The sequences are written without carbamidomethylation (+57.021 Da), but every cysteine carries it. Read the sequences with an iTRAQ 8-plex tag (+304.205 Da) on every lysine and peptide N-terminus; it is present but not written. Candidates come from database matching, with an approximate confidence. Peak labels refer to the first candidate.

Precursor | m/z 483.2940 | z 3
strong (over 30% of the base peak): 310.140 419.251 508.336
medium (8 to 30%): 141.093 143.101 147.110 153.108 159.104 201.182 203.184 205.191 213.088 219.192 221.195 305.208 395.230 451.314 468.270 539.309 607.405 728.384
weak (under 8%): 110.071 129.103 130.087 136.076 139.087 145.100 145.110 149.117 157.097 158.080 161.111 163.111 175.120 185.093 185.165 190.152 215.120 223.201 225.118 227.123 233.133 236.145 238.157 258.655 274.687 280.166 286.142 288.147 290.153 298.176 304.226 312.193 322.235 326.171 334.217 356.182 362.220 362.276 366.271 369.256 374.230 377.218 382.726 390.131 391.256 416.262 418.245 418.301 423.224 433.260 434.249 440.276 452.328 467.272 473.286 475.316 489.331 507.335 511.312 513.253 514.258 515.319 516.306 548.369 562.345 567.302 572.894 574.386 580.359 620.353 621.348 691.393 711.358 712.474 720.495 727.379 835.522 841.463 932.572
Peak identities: 310.140 [internal PPD]; 326.171 [internal PDI]; 391.256 [a1]; 419.251 [b1]; 423.224 [internal PPDI]; 451.314 [y1]; 508.336 [y2]; 515.319 [y7++]; 516.306 [b2]; 607.405 [y3]; 711.358 [b4-NH3]; 720.495 [y4]; 728.384 [b4]; 835.522 [y5]; 841.463 [b5]; 932.572 [y6]
Top candidate: NPPDIVGK
Match confidence: 0.99
Mods: only the fixed ones | Formula: C51[13C]14H110N16[15N]2O18 | Intensity explained: 42% | Backbone bonds with an ion: 7 of 7 | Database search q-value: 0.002 | Precursor neutral mass: 1446.860 Da

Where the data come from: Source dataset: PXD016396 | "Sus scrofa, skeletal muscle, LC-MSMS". Taxonomy: Sus scrofa domesticus. Sample details: run type: fraction series; strain: Duroc x Landrace x Large White crossbred; material: longissimus dorsi skeletal muscle; multiplexed diets: control (1.31% lysine), lysine deficiency (0.83% lysine), lysine rescue, pooled reference; fraction: 12. Protease: trypsin. For these measurements the instrument was Orbitrap Fusion and fragmentation was done by HCD.